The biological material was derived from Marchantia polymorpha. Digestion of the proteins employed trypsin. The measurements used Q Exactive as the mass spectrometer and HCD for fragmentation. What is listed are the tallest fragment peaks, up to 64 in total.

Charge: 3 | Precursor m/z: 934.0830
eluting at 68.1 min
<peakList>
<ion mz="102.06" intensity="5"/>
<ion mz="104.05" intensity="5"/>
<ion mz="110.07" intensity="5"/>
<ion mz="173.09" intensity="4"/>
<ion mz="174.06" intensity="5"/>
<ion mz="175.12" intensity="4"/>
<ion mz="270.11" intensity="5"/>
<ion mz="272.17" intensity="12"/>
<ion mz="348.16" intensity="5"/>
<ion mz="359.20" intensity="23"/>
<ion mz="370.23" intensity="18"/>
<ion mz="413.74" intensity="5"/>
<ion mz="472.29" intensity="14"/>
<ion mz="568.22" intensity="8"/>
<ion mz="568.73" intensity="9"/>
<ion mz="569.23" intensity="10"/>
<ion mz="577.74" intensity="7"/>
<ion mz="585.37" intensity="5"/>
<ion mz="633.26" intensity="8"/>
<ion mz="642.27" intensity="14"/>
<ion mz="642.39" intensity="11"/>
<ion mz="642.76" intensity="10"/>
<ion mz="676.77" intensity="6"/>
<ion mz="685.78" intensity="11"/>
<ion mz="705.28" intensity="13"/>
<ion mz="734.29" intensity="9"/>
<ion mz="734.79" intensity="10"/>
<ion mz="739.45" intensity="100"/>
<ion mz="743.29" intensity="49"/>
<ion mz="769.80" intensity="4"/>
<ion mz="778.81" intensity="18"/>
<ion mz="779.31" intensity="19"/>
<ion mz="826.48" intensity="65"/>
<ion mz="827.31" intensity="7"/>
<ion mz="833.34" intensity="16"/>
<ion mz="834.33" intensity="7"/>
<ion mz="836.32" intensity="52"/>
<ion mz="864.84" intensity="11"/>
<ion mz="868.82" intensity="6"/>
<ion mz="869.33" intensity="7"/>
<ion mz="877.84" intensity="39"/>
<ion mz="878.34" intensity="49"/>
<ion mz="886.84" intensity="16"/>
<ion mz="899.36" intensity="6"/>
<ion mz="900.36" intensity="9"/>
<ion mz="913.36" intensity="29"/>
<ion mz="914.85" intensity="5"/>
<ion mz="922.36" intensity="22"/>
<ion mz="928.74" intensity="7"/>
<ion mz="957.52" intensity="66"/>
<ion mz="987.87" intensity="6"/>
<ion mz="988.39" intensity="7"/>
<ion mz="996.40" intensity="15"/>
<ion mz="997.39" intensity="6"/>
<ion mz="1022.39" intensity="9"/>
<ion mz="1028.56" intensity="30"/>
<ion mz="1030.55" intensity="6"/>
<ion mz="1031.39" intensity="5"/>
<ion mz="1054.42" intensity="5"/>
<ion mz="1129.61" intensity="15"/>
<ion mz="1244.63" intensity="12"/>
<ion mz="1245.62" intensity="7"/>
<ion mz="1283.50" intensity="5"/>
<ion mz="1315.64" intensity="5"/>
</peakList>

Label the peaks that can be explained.
175.12 = y1 | 272.17 = y2 | 359.20 = y3 | 472.29 = y4 | 585.37 = y5 | 642.39 = y6 | 739.45 = y7 | 370.23 = y7(2+) | 826.48 = y8 | 413.74 = y8(2+) | 957.52 = y9 | 1028.56 = y10 | 1129.61 = y11 | 1244.63 = y12 | 1315.64 = y13 | 174.06 = b1 | 568.22 = b4 | 705.28 = b5 | 833.34 = b6 | 996.40 = b7 | 577.74 = b9(2+) | 1283.50 = b10 | 642.27 = b10(2+) | 685.78 = b11(2+) | 743.29 = b12(2+) | 778.81 = b13(2+) | 836.32 = b14(2+) | 886.84 = b15(2+) | 922.36 = b16(2+) | 987.87 = b17(2+) | 1031.39 = b18(2+) | 568.73 = b9-H2O(2+) | 569.23 = b9-NH3(2+) | 633.26 = b10-H2O(2+) | 676.77 = b11-H2O(2+) | 734.29 = b12-H2O(2+) | 734.79 = b12-NH3(2+) | 769.80 = b13-H2O(2+) | 827.31 = b14-H2O(2+) | 877.84 = b15-H2O(2+) | 878.34 = b15-NH3(2+) | 913.36 = b16-H2O(2+) | 1022.39 = b18-H2O(2+) | 173.09 = int(TA) | 102.06 = E immonium | 104.05 = M immonium | 110.07 = H immonium | 779.31 = b13(2+) M+1

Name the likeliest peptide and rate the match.
[Acetyl]-MEQHHQYGTESDADTAMSPGLISPR [0.99]

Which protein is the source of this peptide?
Chloride channel protein (Mp_3g25240, A0AAF6B4L8), residues 1 to 25 (not unique: other genes encoding it, 1).